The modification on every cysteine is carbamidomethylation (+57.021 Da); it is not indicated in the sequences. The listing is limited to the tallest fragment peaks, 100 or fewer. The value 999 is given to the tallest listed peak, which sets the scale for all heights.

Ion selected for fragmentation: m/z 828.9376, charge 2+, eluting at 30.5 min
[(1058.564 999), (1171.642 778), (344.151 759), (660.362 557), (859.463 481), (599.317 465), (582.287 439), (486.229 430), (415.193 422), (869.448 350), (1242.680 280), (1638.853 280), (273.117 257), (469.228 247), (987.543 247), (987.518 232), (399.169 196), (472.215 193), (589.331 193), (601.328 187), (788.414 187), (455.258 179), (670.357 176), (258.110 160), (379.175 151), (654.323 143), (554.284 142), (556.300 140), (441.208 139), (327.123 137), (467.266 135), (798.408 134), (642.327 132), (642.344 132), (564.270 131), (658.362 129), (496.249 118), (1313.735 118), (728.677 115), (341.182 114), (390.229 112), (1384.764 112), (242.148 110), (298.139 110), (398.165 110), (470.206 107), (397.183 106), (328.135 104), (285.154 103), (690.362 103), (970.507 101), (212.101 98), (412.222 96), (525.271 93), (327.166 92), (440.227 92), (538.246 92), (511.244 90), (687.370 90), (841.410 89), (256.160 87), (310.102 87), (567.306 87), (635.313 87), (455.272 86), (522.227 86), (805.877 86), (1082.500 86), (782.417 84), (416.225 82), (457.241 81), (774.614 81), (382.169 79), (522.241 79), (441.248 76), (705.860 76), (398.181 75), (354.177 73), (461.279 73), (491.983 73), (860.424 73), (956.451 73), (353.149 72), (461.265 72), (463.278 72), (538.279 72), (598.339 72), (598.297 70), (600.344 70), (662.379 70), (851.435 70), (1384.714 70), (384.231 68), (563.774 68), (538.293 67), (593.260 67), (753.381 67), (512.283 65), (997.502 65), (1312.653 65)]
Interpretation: NSAAAALAQAQAQATAAK (confidence 0.99)
Chemical formula: C68H117N23O25
Calculated monoisotopic mass: 1655.8591 Da
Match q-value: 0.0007
Protein match: Periplasmic multidrug efflux lipoprotein (CCNA_00851, A0A0H3C5Q7)
Protein's organism: Caulobacter vibrioides
Neutral mass: 1655.861 Da
Cleavage: one end was not made by the enzyme
Peak identities: y11 (1058.564); y12 (1171.642); b4 (344.151); y7 (660.362); y9 (859.463); b7 (599.317); b7-NH3 (582.287); b6 (486.229); b5 (415.193); b10 (869.448); y13 (1242.680); b3 (273.117); y10 (987.518); y6 (589.331); y8 (788.414); b8 (670.357); b9 (798.408); y14 (1313.735); y4 (390.229); y15 (1384.764); b5-NH3 (398.165); b5-H2O (397.183); internal AAAA (285.154); y10-NH3 (970.507); y5 (461.265); b10-H2O (851.435); b11 (997.502)

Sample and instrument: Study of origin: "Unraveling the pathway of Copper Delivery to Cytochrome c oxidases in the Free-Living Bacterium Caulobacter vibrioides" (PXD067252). The sample under study is from Caulobacter vibrioides NA1000. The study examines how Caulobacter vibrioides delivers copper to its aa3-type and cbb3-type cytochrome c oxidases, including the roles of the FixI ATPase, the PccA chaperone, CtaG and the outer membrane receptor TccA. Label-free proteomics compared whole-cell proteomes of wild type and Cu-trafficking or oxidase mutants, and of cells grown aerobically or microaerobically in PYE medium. Recorded for this sample: strain: NA1000; material: whole cells. Digestion enzyme: trypsin. MS instrument: timsTOF Pro.